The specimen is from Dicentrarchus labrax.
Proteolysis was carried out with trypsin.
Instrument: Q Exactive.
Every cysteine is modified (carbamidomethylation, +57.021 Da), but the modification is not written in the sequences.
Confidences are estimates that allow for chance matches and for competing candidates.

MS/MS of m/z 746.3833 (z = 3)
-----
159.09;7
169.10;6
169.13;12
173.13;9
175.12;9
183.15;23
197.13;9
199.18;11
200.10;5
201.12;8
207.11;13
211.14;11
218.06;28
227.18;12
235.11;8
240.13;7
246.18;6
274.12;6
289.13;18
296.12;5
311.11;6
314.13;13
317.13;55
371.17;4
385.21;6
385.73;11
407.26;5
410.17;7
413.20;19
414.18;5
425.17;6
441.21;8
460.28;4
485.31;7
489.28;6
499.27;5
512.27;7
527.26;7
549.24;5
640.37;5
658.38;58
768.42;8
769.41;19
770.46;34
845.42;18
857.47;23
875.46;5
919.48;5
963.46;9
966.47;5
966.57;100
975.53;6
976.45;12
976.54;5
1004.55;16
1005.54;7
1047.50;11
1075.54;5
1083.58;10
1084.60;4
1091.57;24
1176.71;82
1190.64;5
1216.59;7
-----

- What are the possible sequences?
  1. ILAGCTTGAMAVSFAQPTDVVK (99%)

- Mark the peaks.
  * 173.13 = y3²⁺
* 199.18 = a2
* 227.18 = b2
* 246.18 = y2
* 274.12 = AMA internal
* 296.12 = PTD-H2O internal
* 314.13 = PTD internal
* 385.21 = y7-NH3²⁺
* 413.20 = PTDV internal
* 460.28 = y4
* 512.27 = PTDVV internal
* 640.37 = y6-H2O
* 658.38 = y6
* 768.42 = y7-H2O
* 769.41 = y7-NH3
* 845.42 = b9
* 857.47 = y8
* 976.45 = b10
* 1004.55 = y9
* 1047.50 = b11
* 1091.57 = y10
* 1190.64 = y11

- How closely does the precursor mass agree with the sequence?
  Calc. m/z 746.3817, error +2.2 ppm.